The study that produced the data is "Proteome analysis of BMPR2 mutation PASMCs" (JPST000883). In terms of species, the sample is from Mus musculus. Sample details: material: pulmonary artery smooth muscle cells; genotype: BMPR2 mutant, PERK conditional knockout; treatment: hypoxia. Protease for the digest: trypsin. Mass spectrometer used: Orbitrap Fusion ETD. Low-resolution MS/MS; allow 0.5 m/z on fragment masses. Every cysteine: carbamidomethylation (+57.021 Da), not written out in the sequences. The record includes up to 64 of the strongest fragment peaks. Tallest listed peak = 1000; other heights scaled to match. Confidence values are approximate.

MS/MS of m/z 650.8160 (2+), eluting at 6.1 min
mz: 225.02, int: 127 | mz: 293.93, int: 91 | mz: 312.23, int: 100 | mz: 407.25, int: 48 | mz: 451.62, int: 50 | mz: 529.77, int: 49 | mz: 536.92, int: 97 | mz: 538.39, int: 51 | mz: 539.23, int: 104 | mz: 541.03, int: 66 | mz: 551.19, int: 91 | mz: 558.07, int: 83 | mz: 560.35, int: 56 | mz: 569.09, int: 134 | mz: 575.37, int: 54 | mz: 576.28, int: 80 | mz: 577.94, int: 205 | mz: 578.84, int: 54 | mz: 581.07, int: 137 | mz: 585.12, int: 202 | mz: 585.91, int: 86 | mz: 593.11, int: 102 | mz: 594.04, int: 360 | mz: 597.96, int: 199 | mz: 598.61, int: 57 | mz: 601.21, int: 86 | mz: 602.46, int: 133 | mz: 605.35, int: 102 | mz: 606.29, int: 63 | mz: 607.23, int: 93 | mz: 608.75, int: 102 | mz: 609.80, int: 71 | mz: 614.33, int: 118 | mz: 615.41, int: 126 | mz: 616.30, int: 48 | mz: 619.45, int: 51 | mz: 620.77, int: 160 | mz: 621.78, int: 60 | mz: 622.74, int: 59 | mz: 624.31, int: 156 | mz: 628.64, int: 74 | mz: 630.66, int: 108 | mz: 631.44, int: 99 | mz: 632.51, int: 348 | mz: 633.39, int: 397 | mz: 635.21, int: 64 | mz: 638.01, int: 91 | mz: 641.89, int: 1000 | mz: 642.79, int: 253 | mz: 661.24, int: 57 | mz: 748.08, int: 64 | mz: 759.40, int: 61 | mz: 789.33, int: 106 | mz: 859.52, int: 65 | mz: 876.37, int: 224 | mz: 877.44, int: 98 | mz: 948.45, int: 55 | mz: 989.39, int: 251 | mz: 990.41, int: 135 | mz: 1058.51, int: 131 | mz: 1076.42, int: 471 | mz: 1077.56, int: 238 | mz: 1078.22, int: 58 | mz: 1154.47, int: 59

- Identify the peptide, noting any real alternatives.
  {"SHSLSGARDNEK": "very strong, 99%"}

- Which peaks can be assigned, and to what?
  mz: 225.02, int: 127 b2 | mz: 293.93, int: 91 none | mz: 312.23, int: 100 none | mz: 407.25, int: 48 b4-18 | mz: 451.62, int: 50 none | mz: 529.77, int: 49 y10-18(2+) | mz: 536.92, int: 97 none | mz: 538.39, int: 51 none | mz: 539.23, int: 104 none | mz: 541.03, int: 66 none | mz: 551.19, int: 91 b6-18 | mz: 558.07, int: 83 none | mz: 560.35, int: 56 none | mz: 569.09, int: 134 b6 | mz: 575.37, int: 54 none | mz: 576.28, int: 80 none | mz: 577.94, int: 205 none | mz: 578.84, int: 54 none | mz: 581.07, int: 137 none | mz: 585.12, int: 202 none | mz: 585.91, int: 86 none | mz: 593.11, int: 102 none | mz: 594.04, int: 360 none | mz: 597.96, int: 199 none | mz: 598.61, int: 57 none | mz: 601.21, int: 86 none | mz: 602.46, int: 133 none | mz: 605.35, int: 102 none | mz: 606.29, int: 63 none | mz: 607.23, int: 93 y11(2+) | mz: 608.75, int: 102 none | mz: 609.80, int: 71 none | mz: 614.33, int: 118 none | mz: 615.41, int: 126 none | mz: 616.30, int: 48 none | mz: 619.45, int: 51 none | mz: 620.77, int: 160 none | mz: 621.78, int: 60 none | mz: 622.74, int: 59 none | mz: 624.31, int: 156 none | mz: 628.64, int: 74 none | mz: 630.66, int: 108 none | mz: 631.44, int: 99 none | mz: 632.51, int: 348 none | mz: 633.39, int: 397 none | mz: 635.21, int: 64 none | mz: 638.01, int: 91 none | mz: 641.89, int: 1000 precursor-18(2+) | mz: 642.79, int: 253 none | mz: 661.24, int: 57 y5 | mz: 748.08, int: 64 none | mz: 759.40, int: 61 none | mz: 789.33, int: 106 y7 | mz: 859.52, int: 65 none | mz: 876.37, int: 224 y8 | mz: 877.44, int: 98 y8 isotope | mz: 948.45, int: 55 none | mz: 989.39, int: 251 y9 | mz: 990.41, int: 135 y9 isotope | mz: 1058.51, int: 131 none | mz: 1076.42, int: 471 y10 | mz: 1077.56, int: 238 y10 isotope | mz: 1078.22, int: 58 none | mz: 1154.47, int: 59 b11